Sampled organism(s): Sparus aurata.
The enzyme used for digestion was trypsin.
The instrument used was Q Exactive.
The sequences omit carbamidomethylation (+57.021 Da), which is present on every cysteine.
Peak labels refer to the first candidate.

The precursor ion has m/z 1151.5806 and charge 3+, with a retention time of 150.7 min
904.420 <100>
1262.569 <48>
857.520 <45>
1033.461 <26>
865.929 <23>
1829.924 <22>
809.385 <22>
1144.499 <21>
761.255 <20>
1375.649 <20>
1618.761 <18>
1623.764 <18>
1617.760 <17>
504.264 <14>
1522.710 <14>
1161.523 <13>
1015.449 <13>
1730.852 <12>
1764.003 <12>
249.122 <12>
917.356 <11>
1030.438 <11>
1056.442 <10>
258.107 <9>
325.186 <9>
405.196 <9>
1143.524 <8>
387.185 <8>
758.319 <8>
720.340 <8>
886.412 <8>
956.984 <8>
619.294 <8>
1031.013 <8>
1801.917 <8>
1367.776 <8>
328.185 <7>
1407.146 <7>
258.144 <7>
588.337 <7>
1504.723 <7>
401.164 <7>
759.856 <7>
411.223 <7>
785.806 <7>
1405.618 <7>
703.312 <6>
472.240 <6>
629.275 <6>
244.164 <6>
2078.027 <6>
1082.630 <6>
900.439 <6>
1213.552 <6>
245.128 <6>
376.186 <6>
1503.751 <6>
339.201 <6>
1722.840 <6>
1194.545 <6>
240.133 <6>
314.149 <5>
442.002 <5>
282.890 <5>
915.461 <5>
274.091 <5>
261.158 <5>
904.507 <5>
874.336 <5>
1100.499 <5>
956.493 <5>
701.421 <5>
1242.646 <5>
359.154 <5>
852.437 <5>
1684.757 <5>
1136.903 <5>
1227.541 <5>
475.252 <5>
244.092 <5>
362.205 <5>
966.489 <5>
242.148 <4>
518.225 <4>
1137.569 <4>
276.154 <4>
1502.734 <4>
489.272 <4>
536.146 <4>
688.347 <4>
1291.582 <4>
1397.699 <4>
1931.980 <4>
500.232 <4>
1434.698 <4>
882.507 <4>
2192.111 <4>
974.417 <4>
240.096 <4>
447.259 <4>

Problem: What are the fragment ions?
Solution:
276.154 → y2+ +EK
405.196 → y3+ +E
504.264 → y4+ +V
619.294 → y5+ +D
720.340 → y6+ +T
904.420 → y8+ +PS
1033.461 → y9+ +E
1161.523 → y10+ +Q
1262.569 → y11+ +T
1375.649 → y12+ +I
1522.710 → y13+ +F
1623.764 → y14+ +T
1722.840 → y15+ +V
328.185 → b3+ +LVD
475.252 → b4+ +F
588.337 → b5+ +L
701.421 → b6+ +L
857.520 → b7+ +R
1082.630 → b9+ +PQ
1242.646 → b10+ +C
1502.734 → b12+ +ME
1617.760 → b13+ +D
809.385 → b13++
1730.852 → b14+ +L
865.929 → b14++
1829.924 → b15+ +V
915.461 → b15++
2078.027 → b17+ +TF
258.144 → y2-H2O+
387.185 → y3-H2O+
703.312 → y6-NH3+
886.412 → y8-H2O+
1015.449 → y9-H2O+
1144.499 → y10-NH3+
1504.723 → y13-H2O+
956.984 → b16-H2O++
1031.013 → b17-NH3++
1137.569 → b19-H2O++
447.259 → a4+
1801.917 → a15+
240.096 → internal QE-H2O
249.122 → internal TF
258.107 → internal QE
261.158 → internal FL
359.154 → internal TQE
362.205 → internal TFI
376.186 → internal DFL
401.164 → internal PSTD
472.240 → internal ITQE
500.232 → internal PSTDV
536.146 → internal CMED
629.275 → internal PSTDVE
761.255 → internal PQCMED
1618.761 → b13+ isotope

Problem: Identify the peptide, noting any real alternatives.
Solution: LVDFLLRPQCMEDLVTFITQEPSTDVEEK - 0.90

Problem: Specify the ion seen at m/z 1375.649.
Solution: The peak at m/z 1375.649 comes from y12+, that is, the last 12 residues (ITQEPSTDVEEK), charge 1+.

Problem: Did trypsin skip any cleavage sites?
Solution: Zero.

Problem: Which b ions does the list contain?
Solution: b3, b4, b5, b6, b7, b9, b10, b12, b13, b14, b15 and b17.